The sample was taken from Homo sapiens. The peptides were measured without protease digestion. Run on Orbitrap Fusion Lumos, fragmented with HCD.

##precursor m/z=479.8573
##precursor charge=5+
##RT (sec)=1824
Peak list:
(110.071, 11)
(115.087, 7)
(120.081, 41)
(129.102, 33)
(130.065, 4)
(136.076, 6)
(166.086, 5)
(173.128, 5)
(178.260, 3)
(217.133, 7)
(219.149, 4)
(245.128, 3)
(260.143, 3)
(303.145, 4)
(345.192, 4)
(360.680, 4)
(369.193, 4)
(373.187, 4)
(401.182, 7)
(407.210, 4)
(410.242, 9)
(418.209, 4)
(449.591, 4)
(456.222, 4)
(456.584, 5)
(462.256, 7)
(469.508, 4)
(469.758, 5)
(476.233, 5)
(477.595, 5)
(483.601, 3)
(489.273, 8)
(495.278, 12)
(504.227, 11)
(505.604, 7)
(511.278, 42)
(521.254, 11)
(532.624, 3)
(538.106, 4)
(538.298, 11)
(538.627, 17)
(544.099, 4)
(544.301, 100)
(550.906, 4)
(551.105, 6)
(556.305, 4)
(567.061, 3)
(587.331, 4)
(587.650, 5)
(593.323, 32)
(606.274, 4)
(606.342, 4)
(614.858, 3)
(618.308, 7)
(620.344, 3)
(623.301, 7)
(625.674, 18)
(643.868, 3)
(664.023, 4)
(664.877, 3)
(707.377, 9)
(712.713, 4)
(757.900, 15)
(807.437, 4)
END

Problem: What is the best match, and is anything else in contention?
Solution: MKFNPFVTSDRSKNRKRHF
Reliability: secure

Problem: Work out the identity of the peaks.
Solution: 166.086 = y1; 303.145 = y2; 614.858 = y9++; 410.242 = y9+++; 477.595 = y11+++; 511.278 = y12+++; 544.301 = y13+++; 593.323 = y14+++; 625.674 = y15+++; 712.713 = y17+++; 260.143 = b2; 407.210 = b3; 521.254 = b4; 618.308 = b5; 606.342 = y9-NH3++; 707.377 = y11-NH3++; 757.900 = y12-NH3++; 807.437 = y13-NH3++; 504.227 = b4-NH3; 217.133 = int PF-CO; 245.128 = int PF; 110.071 = Imm-H; 120.081 = Imm-F

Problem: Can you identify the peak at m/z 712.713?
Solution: Identity of m/z 712.713: y17+++ - the last 17 residues (FNPFVTSDRSKNRKRHF), charge 3+.